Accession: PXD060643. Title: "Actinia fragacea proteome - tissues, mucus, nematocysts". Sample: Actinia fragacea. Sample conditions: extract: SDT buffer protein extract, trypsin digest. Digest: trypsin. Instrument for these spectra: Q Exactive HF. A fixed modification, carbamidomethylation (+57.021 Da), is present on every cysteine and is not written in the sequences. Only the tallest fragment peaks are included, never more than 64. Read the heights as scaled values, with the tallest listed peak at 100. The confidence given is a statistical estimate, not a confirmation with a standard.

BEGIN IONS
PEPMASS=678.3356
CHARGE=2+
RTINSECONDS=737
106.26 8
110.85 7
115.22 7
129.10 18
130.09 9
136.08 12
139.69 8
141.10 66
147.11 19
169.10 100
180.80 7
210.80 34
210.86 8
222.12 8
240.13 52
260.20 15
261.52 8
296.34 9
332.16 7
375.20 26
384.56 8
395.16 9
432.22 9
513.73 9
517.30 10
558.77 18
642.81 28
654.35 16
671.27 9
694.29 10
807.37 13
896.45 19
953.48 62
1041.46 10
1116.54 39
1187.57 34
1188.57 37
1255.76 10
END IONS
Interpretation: APAYGGGQHQEIK, firm, 99%
Modified residues: none
Chemical formula: C59H90N18O19
Theoretical neutral mass: 1354.6630 Da
Share of listed intensity explained: 74%
Bonds covered: 9 of 12
Protein match: PDZ and LIM domain protein 5-like isoform X1 (LOC116308055, A0A6P8J2Q6)
Protein positions: 383-395
Stretches of unproven order: G6-Q8, Q10-E11
Fragment annotation: 129.10 = y1-H2O+, 130.09 = y1-NH3+, 136.08 = imm Y, 141.10 = a2+, 147.11 = y1+, 169.10 = b2+, 222.12 = b3-H2O+, 240.13 = b3+, 260.20 = y2+, 332.16 = int(PAY), 395.16 = int(HQE), 517.30 = y4+, 558.77 = y10++, 642.81 = y12++, 654.35 = y5+, 896.45 = y8+, 953.48 = y9+, 1116.54 = y10+, 1187.57 = y11+, 1188.57 = y11+ isotope